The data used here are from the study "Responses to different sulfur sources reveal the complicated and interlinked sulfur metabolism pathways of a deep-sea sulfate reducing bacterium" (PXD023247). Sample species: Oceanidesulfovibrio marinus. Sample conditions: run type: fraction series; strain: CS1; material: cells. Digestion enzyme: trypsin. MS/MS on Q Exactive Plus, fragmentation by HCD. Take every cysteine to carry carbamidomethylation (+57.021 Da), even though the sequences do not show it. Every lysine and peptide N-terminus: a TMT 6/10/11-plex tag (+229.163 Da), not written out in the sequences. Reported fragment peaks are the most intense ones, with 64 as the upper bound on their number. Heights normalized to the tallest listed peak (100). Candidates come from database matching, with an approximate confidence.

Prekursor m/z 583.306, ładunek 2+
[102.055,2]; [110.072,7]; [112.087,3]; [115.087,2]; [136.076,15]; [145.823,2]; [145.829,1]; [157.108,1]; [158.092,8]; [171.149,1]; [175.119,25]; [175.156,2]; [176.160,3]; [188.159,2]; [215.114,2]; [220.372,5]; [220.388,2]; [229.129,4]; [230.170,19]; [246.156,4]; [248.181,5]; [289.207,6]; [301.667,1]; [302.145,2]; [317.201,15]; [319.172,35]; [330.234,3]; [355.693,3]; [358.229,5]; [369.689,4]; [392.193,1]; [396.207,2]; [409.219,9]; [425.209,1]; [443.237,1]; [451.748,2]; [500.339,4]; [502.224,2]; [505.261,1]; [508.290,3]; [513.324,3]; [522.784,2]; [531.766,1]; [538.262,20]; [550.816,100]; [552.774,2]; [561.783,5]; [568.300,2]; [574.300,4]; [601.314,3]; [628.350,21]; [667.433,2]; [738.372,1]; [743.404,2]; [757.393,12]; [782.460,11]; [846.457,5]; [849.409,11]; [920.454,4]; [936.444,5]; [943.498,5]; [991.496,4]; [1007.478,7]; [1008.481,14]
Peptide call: SPVDEYAR (confidence 0.99)
Matched intensity: 42%; Bonds covered: 6 of 7; Source protein: Glyceraldehyde-3-phosphate dehydrogenase (gap, A0A6P1ZG86); Position in protein: 36-43; Taxon: Oceanidesulfovibrio marinus; Order not fixed by the main ion series: P2-V3
Assignments:
[102.055,2] <Imm-E>; [110.072,7] <unknown>; [112.087,3] <Imm-R-NH3>; [115.087,2] <unknown>; [136.076,15] <Imm-Y>; [145.823,2] <unknown>; [145.829,1] <unknown>; [157.108,1] <y1-H2O>; [158.092,8] <y1-NH3>; [171.149,1] <unknown>; [175.119,25] <y1>; [175.156,2] <unknown>; [176.160,3] <unknown>; [188.159,2] <unknown>; [215.114,2] <unknown>; [220.372,5] <unknown>; [220.388,2] <unknown>; [229.129,4] <y2-NH3>; [230.170,19] <intact tag>; [246.156,4] <y2>; [248.181,5] <unknown>; [289.207,6] <a1>; [301.667,1] <unknown>; [302.145,2] <unknown>; [317.201,15] <b1>; [319.172,35] <unknown>; [330.234,3] <unknown>; [355.693,3] <unknown>; [358.229,5] <unknown>; [369.689,4] <unknown>; [392.193,1] <y3-NH3>; [396.207,2] <unknown>; [409.219,9] <y3>; [425.209,1] <y7(2+)>; [443.237,1] <unknown>; [451.748,2] <unknown>; [500.339,4] <unknown>; [502.224,2] <unknown>; [505.261,1] <unknown>; [508.290,3] <unknown>; [513.324,3] <b3>; [522.784,2] <unknown>; [531.766,1] <unknown>; [538.262,20] <y4>; [550.816,100] <unknown>; [552.774,2] <unknown>; [561.783,5] <unknown>; [568.300,2] <unknown>; [574.300,4] <parent-H2O(2+)>; [601.314,3] <unknown>; [628.350,21] <b4>; [667.433,2] <unknown>; [738.372,1] <unknown>; [743.404,2] <unknown>; [757.393,12] <b5>; [782.460,11] <unknown>; [846.457,5] <unknown>; [849.409,11] <y7>; [920.454,4] <b6>; [936.444,5] <unknown>; [943.498,5] <unknown>; [991.496,4] <b7>; [1007.478,7] <unknown>; [1008.481,14] <unknown>